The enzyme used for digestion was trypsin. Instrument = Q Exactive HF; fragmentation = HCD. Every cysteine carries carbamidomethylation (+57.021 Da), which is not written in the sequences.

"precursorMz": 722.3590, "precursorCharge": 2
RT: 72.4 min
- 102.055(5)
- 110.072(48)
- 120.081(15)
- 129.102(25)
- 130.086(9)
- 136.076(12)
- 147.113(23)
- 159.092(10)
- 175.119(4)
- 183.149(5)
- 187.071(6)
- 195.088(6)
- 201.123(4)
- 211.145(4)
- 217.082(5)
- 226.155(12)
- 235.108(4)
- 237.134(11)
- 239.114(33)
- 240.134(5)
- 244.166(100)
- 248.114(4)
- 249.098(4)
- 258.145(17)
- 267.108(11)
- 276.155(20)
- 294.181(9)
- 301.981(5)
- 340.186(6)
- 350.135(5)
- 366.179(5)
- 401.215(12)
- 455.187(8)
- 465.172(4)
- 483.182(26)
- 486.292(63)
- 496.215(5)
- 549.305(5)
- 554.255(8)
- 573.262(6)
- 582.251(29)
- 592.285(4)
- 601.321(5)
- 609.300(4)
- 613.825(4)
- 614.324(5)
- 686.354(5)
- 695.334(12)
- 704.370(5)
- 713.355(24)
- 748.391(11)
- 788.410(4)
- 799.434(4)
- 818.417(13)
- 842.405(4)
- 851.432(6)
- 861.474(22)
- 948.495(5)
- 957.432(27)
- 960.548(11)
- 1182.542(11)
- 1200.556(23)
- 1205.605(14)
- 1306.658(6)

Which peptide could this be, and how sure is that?
HTAADLLEYADPK [very high]

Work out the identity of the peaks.
- 102.06: imm E
- 110.07: imm H
- 129.10: y1-H2O
- 130.09: y1-NH3
- 136.08: imm Y
- 147.11: y1
- 226.16: y2-H2O
- 239.11: b2
- 244.17: y2
- 350.14: int(YAD)
- 496.22: b5
- 609.30: b6
- 704.37: b7-H2O
- 713.36: precursor-H2O++
- 851.43: b8
- 1182.54: b11-H2O
- 1200.56: b11
- 1205.61: y11
- 1306.66: y12
Likely co-fragmented peptide: TDEHVLFDPIEK [z=2] - b2 217.08, y2 276.16, b4 483.18, y4 486.29, b5 582.25, y5 601.32, b6 695.33, y6 748.39, b7 842.41, y7 861.47, b8 957.43